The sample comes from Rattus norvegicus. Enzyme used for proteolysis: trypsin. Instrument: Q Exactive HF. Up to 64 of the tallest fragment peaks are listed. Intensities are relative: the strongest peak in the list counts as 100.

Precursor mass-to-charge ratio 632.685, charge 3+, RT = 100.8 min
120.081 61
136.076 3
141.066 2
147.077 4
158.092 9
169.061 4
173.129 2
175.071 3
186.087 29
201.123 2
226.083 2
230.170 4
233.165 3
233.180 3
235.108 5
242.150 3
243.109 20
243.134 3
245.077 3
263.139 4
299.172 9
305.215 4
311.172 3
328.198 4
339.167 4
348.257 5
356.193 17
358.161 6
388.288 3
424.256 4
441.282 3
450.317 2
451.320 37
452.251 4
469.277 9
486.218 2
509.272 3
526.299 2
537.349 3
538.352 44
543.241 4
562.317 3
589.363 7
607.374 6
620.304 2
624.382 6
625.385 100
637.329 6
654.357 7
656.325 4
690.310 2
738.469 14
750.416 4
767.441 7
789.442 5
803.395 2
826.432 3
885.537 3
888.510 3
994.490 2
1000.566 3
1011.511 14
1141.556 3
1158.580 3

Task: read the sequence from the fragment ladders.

Taking the precursor at m/z 632.685 with its charge of 3+, we get a neutral mass of 1895.033 Da.

The y-ion series, read from the C-terminus, with a start of 19.018 (water plus a proton):
y1 451.320: +432.302 = K(+304.21)
y2 538.352: +87.032 = S
y3 625.385: +87.033 = S
y4 738.469: +113.084 = L/I
y5 885.537: +147.068 = F
y6 1000.566: +115.029 = D
Whole peptide (MH+) minus the last y ion: 895.47 = a stretch of undetermined residues

Take a proton (1.007) as the start and read the b series from the N-terminus:
b2 186.087: +185.080 = tentatively A + N, or G + Q, order unknown
b3 243.109: +57.022 = G
b4 356.193: +113.084 = L/I
b5 469.277: +113.084 = L/I
b6 526.299: +57.022 = G
b7 654.357: +128.058 = Q
b8 767.441: +113.084 = L/I
b10 1011.511: +244.070 = tentatively D + E, or M(+15.99) + P, order unknown
b11 1158.580: +147.069 = F

From b 767.441, y 1000.566 and the neutral mass: 129.04 = E

Putting the steps together: [185.080 Da]GLLGQLEDFLSSK[TMTpro]. This is not a full sequence. Leu and Ile weigh the same, so both are written L.

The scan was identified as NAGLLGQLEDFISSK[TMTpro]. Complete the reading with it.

Gap 185.080 -> NA (185.080)
Calculated mass 1895.032 Da; observed 1895.033 Da.

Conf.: secure, 99%
Marked peaks: 451.320 is y1+ | 538.352 is y2+ | 625.385 is y3+ | 738.469 is y4+ | 885.537 is y5+ | 1000.566 is y6+ | 186.087 is b2+ | 243.109 is b3+ | 356.193 is b4+ | 469.277 is b5+ | 526.299 is b6+ | 654.357 is b7+ | 767.441 is b8+ | 1011.511 is b10+ | 1158.580 is b11+ | 607.374 is y3-H2O+ | 169.061 is b2-NH3+ | 226.083 is b3-NH3+ | 339.167 is b4-NH3+ | 452.251 is b5-NH3+ | 509.272 is b6-NH3+ | 637.329 is b7-NH3+ | 750.416 is b8-NH3+ | 994.490 is b10-NH3+ | 1141.556 is b11-NH3+ | 158.092 is a2+ | 328.198 is a4+ | 441.282 is a5+ | 147.077 is SS-CO internal | 173.129 is IS-CO internal | 175.071 is SS internal | 201.123 is IS internal | 242.150 is QL internal | 243.134 is LE internal | 245.077 is ED internal | 299.172 is LGQ internal | 358.161 is LED internal | 486.218 is QLED internal | 120.081 is Imm-F | 305.215 is whole tag